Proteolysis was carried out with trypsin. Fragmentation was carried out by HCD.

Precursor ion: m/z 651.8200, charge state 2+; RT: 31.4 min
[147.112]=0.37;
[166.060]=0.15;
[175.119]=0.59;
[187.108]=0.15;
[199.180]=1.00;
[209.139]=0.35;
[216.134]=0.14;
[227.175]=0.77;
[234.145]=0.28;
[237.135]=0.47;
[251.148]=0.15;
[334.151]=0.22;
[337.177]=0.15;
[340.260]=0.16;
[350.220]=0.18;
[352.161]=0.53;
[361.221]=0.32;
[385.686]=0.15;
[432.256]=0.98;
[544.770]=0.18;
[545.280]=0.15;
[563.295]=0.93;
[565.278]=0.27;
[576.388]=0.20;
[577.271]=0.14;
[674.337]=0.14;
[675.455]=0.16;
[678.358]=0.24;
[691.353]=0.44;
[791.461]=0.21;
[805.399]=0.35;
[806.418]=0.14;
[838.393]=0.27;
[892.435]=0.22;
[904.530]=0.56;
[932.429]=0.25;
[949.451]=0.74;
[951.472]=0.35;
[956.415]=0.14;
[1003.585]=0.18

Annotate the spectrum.
y1	147.112
y2	234.145
y7	838.393
y8	951.472
y9^2	544.770
b3	352.161
b8	956.415
y2-18	216.134
b3-18	334.151
a2	187.108
int(VHL)	350.220

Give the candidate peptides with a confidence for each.
DVHLNFDDLSK
Confidence in the match: 0.99
Probably co-isolated: ILIVHVDNVGSNQMASVR (3+, m/z 651.35): y1 175.119, b2 227.175, b3 340.260, y3 361.221, y4 432.256, y5 563.295, b5 576.388, b6 675.455, y6 691.353, y7 805.399, y9 949.451, b9 1003.585